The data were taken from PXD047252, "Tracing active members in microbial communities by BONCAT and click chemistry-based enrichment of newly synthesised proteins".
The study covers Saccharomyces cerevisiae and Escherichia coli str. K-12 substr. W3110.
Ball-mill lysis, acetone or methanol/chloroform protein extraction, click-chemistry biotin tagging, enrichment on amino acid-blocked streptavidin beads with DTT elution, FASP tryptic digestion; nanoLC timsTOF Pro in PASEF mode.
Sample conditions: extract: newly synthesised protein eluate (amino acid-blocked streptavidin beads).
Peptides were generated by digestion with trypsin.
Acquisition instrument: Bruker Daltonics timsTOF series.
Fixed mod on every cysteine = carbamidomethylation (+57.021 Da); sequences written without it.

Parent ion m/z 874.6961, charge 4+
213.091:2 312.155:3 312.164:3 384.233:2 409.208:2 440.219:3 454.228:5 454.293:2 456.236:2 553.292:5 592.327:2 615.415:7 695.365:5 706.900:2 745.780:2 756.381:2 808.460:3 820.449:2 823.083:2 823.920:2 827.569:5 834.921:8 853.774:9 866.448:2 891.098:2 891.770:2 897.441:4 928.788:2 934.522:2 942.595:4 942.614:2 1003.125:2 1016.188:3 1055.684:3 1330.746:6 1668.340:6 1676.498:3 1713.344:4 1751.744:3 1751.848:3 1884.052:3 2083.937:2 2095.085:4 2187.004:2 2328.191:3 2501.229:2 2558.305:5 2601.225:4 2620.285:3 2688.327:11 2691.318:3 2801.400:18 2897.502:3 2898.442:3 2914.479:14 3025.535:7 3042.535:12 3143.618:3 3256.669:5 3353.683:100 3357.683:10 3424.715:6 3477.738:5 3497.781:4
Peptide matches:
#1 AAPDVQLLMNDSQNDQSKQNDQIDVLLAKGVK 90%
PTMs: none; Monoisotopic mass: 3494.7675 Da; Bonds covered: 14 of 31; Species: Escherichia coli; Order not fixed by the main ion series: D4-V5, M9-D11, S12-D15, Q16-Q19, N20-Q22, V25-L26, L27-K32
Peaks accounted for:
3353.68: y30
2801.40: y25
2914.48: y26
3042.54: y27
2688.33: y24
3025.54: y27-NH3
615.42: y6
3424.72: y31
1668.34: y30-H2O^2
553.29: internal-PDVQL
695.37: b7
454.23: b5
827.57: y8
3256.67: y29
942.60: y9
2095.09: y19-H2O
1884.05: y17
2328.19: y21
808.46: b8
312.16: internal-PDV
1055.68: y10
2083.94: b19
706.90: y13^2